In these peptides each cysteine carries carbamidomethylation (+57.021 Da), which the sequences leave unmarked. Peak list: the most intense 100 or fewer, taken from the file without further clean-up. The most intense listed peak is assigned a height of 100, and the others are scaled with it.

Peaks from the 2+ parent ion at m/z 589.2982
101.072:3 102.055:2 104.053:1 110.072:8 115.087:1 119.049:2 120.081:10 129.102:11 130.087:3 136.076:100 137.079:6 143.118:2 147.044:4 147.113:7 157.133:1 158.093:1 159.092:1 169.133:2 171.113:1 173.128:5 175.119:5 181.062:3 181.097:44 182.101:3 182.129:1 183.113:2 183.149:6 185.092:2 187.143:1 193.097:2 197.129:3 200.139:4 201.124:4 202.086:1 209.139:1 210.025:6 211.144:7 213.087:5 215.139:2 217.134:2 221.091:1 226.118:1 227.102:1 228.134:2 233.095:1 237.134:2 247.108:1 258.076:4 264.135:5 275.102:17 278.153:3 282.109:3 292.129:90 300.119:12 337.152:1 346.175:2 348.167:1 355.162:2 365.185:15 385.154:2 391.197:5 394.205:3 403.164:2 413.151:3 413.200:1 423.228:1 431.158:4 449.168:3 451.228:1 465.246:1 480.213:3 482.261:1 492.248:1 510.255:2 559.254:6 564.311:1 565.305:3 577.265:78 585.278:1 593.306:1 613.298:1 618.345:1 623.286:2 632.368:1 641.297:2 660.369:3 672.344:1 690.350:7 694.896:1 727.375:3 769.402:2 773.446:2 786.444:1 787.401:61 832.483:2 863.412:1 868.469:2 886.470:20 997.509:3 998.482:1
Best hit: YQVPLPDSMK (99%)
Modified residues: none | Molecular formula: C53H84N12O16S | Calculated monoisotopic mass: 1176.5849 Da | Precursor mass error: -2.6 ppm | Matched intensity: 75% | Backbone bonds with an ion: 8 of 9 | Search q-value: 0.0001 | Species: Homo sapiens
Peak assignments: Q immonium 101.072; M immonium 104.053; y1-H2O 129.102; y1-NH3 130.087; Y immonium 136.076; Y immonium isotope 137.079; y1 147.113; int(VP-CO) 169.133; int(PL-CO) 183.149; int(PD-CO) 185.092; int(VP) 197.129; int(QV-CO) 200.139; int(PL) 211.144; int(PD) 213.087; int(QV) 228.134; a2 264.135; b2-NH3 275.102; y2 278.153; int(PDS-H2O) 282.109; b2 292.129; int(PDS) 300.119; y3 365.185; b3 391.197; y7 2+ 394.205; int(LPDS) 413.200; int(PDSM) 431.158; y4 480.213; int(PLPDS) 510.255; y5-H2O 559.254; y5 577.265; int(PLPDSM) 641.297; y6-H2O 672.344; y6 690.350; y7 787.401; y8 886.470; y9-NH3 997.509

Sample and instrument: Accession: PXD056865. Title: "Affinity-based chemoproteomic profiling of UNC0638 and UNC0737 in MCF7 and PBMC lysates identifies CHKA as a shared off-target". The sample originates from Homo sapiens. The sample: strain: MCF7; material: whole cell lysate; extract: affinity pull-down on immobilised UNC0965 (biotinylated UNC0638). The digesting enzyme was trypsin. Instrument for these spectra: Q Exactive. Processing: isotope clusters collapsed and converted to charge 1; other peaks left as measured.